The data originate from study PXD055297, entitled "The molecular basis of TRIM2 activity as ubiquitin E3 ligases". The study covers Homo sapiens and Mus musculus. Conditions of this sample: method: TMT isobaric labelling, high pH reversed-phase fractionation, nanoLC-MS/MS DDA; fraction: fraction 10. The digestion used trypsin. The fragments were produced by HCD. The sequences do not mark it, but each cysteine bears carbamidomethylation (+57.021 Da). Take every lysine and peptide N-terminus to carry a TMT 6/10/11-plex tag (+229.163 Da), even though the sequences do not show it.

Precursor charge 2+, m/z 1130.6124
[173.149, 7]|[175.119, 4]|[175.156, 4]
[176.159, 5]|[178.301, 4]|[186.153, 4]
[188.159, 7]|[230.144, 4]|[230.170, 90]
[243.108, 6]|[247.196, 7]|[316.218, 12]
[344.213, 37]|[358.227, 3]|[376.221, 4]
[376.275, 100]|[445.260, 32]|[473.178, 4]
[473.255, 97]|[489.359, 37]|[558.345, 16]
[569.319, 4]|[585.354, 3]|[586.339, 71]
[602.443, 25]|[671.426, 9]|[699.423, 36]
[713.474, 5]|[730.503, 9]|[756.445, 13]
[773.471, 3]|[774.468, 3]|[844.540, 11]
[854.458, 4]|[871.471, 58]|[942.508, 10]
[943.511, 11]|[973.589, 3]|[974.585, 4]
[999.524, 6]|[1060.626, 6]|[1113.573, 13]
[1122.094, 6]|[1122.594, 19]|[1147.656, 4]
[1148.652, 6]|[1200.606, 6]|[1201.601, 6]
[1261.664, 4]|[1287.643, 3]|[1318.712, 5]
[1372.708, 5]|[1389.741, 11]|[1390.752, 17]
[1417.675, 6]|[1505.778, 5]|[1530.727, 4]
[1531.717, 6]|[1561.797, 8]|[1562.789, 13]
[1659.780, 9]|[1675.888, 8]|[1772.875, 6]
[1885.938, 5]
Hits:
1. NELLGDAGNSSENQLIK	almost certain, 99%
Elemental formula: C90[13C]8H164N24[15N]2O34
Matched intensity: 85%
Backbone bonds with an ion: 16 of 16
Source protein: Vesicle transport through interaction with t-SNAREs homolog 1A (Vti1a, Q5FWJ7)
Position in protein: 101-117
Precursor neutral mass: 2259.210 Da
Peak identities:
- 230.17: whole tag
- 243.11: int NQ
- 316.22: a1
- 344.21: b1
- 376.28: y1
- 445.26: a2
- 473.26: b2
- 489.36: y2
- 558.35: a3
- 586.34: b3
- 602.44: y3
- 671.43: a4
- 699.42: b4
- 713.47: y4-NH3
- 730.50: y4
- 756.45: b5
- 844.54: y5
- 871.47: b6
- 942.51: b7
- 943.51: b7 13C
- 973.59: y6
- 974.59: y6 13C
- 999.52: b8
- 1060.63: y7
- 1113.57: b9
- 1122.09: prec-NH3(2+)
- 1147.66: y8
- 1148.65: y8 13C
- 1200.61: b10
- 1201.60: b10 13C
- 1287.64: b11
- 1318.71: y10
- 1389.74: y11
- 1390.75: y11 13C
- 1530.73: b13
- 1561.80: y13
- 1562.79: y13 13C